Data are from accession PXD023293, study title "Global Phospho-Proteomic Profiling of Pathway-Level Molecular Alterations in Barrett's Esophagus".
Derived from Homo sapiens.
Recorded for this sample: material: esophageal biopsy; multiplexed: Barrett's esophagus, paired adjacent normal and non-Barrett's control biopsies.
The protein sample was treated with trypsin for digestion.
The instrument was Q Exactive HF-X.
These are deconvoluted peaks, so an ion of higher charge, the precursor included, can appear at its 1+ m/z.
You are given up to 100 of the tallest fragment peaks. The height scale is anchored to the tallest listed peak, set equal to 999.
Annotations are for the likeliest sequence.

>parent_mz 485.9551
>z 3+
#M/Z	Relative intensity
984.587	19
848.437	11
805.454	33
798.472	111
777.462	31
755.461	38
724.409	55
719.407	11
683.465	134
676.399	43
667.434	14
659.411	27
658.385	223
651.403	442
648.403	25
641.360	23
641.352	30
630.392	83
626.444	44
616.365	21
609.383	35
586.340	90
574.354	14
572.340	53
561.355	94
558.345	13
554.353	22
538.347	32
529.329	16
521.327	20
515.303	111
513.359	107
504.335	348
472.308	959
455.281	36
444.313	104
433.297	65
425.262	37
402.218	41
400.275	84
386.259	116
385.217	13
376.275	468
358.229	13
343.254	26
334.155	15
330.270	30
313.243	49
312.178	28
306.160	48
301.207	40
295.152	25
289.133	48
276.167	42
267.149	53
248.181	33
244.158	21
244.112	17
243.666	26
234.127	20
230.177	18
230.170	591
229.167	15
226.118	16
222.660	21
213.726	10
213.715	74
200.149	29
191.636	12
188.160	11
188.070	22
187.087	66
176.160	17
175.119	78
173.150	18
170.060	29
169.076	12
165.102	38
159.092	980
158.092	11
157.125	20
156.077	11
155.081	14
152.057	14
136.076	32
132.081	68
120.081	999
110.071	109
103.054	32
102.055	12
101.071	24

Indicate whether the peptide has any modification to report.
Yes, record a TMT 6/10/11-plex tag on K2 and a TMT 6/10/11-plex tag on K7.

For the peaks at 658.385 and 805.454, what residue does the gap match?
The gap amounts to 147.069; the matching residue is phenylalanine (F) at residue mass 147.068.

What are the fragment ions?
- Imm-F, 120.081
- Imm-W, 159.092
- b2, 472.308
- cleaved tag, 230.170
- y1, 376.275
- y3, 651.403
- y2, 504.335
- b3, 658.385
- y4, 798.472
- a2, 444.313
- a3, 630.392
- internal-WF-CO, 306.160
- b2-NH3, 455.281
- b4, 805.454
- a4, 777.462
- Imm-Q, 101.071
- b3-NH3, 641.360
- y2-NH3 2+, 244.158
- internal-WF, 334.155

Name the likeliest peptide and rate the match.
NK[TMT6plex]WFFQK[TMT6plex] (very likely)